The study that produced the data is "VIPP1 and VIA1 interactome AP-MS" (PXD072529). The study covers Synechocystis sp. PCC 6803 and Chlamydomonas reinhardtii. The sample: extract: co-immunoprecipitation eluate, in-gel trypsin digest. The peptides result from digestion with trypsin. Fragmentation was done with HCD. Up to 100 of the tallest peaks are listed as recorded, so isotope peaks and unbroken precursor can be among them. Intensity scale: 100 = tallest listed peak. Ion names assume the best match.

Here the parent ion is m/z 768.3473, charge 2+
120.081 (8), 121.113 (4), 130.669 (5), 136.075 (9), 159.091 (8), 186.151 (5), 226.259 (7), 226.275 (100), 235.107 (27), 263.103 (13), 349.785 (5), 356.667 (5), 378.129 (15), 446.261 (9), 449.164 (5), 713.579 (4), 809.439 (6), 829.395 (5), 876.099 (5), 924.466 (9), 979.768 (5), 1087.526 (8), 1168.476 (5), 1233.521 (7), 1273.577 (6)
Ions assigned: y4 446.261; y7 809.439; y8 924.466; y9 1087.526; b2 263.103; b3 378.129; b4 449.164; a2 235.107; immonium F 120.081; immonium Y 136.075
Best candidate: DFDAYDSLYGLEK (99%)
Modified residues: none; Formula: C70H98N14O25; Calculated monoisotopic mass: 1534.6828 Da; Precursor mass error: -1.8 ppm; Bond coverage: 6 of 12; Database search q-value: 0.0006; Order taken from the database: D1-F2, S7-Y9, G10-K13